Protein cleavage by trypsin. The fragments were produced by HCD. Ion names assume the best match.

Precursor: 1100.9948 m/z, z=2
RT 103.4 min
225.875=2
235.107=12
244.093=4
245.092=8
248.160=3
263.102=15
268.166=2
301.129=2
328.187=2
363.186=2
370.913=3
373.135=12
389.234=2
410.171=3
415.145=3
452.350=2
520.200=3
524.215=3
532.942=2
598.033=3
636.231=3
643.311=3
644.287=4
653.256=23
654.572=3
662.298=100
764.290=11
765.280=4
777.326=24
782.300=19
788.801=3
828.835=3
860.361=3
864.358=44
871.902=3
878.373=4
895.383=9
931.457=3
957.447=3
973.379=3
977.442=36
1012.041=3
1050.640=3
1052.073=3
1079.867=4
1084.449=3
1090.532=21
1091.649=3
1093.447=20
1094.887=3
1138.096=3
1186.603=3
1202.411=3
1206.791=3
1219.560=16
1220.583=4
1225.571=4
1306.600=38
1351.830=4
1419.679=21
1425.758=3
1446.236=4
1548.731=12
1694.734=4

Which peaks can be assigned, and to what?
235.107 = a2, 244.093 = internal-NE, 245.092 = b2-H2O, 248.160 = y2, 263.102 = b2, 363.186 = y3, 373.135 = internal-NEE, 410.171 = b3, 415.145 = internal-DPSD, 520.200 = internal-FNEE, 524.215 = b4, 636.231 = b5-NH3, 644.287 = y6-H2O, 653.256 = b5, 662.298 = y6, 764.290 = b6-H2O, 777.326 = y7, 782.300 = b6, 864.358 = y8, 895.383 = b7, 977.442 = y9, 1090.532 = y10, 1093.447 = b9-H2O, 1219.560 = y11, 1306.600 = y12, 1419.679 = y13, 1548.731 = y14

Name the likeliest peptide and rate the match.
[+42.0106]-GYFNEELSEILSDPSDDTK, confident, 99%

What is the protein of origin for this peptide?
Desmoplakin (DSP, P15924), residues 2395 to 2413.

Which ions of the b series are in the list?
b2, b3, b4, b5, b6 and b7.

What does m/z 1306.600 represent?
The signal at m/z 1306.600 is annotated y12: the last 12 residues (SEILSDPSDDTK), charge 1+.